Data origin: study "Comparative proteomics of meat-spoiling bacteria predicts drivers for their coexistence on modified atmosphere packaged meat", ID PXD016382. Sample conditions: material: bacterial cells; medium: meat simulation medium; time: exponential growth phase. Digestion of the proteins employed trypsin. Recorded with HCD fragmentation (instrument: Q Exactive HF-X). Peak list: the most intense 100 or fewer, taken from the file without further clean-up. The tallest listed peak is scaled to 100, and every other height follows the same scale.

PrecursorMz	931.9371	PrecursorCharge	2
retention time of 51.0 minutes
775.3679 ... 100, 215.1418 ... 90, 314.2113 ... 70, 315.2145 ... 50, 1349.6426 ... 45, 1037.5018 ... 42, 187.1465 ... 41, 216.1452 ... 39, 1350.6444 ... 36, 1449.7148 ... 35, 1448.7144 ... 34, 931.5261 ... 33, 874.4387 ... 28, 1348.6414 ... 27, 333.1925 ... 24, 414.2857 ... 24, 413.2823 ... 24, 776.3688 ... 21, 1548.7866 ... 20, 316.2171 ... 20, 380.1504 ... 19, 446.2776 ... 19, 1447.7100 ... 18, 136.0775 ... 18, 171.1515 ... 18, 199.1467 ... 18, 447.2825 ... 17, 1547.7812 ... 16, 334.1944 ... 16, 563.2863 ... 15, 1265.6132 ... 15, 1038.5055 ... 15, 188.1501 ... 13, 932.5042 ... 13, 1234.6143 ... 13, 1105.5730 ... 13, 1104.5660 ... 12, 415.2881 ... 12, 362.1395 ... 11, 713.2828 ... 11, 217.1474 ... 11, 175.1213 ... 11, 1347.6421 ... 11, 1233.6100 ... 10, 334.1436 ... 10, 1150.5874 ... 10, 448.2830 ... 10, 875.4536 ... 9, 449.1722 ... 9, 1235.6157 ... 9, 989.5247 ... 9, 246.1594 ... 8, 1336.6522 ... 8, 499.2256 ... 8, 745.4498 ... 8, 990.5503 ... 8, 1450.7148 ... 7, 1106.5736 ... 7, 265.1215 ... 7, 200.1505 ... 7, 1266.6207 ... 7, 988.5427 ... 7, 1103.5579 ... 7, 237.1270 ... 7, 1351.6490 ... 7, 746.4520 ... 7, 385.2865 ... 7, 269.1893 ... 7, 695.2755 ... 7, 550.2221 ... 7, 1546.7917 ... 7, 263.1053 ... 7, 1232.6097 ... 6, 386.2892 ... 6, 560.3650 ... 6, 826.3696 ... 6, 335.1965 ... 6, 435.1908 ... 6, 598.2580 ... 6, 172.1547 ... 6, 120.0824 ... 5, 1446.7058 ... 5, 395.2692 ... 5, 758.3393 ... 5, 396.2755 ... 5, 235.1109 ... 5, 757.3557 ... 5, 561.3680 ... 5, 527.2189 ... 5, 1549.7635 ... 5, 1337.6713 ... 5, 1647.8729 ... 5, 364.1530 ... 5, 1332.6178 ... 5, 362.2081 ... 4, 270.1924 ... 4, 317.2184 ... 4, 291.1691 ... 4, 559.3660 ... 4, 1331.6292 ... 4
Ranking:
1. YTDFADIYVPDSNAGSK (confidence 99%)
PTMs: none
Formula: C83H119N19O30
Mass error: +12.1 ppm
Neutral mass: 1861.860 Da
Order not shown by the fragments: Y1-T2, P10-D11, S12-N13, G15-K17
Fragment ions: y3 +GSK 291.17 | y4 +A 362.21 | y6 +SN 563.29 | y8 +PD 775.37 | y9 +V 874.44 | y10 +Y 1037.50 | y11 +I 1150.59 | y12 +D 1265.61 | y13 +A 1336.65 | b2 +YT 265.12 | b3 +D 380.15 | b4 +F 527.22 | b5 +A 598.26 | b6 +D 713.28 | b7 +I 826.37 | y8-H2O 757.36 | y8-NH3 758.34 | b3-H2O 362.14 | b6-H2O 695.28 | a2 237.13 | a4 499.23 | internal DFA 334.14 | internal TDF 364.15 | internal TDFA 435.19 | internal DFAD 449.17 | imm. F 120.08 | imm. Y 136.08 | y8 isotope 776.37 | y10 isotope 1038.51 | y12 isotope 1266.62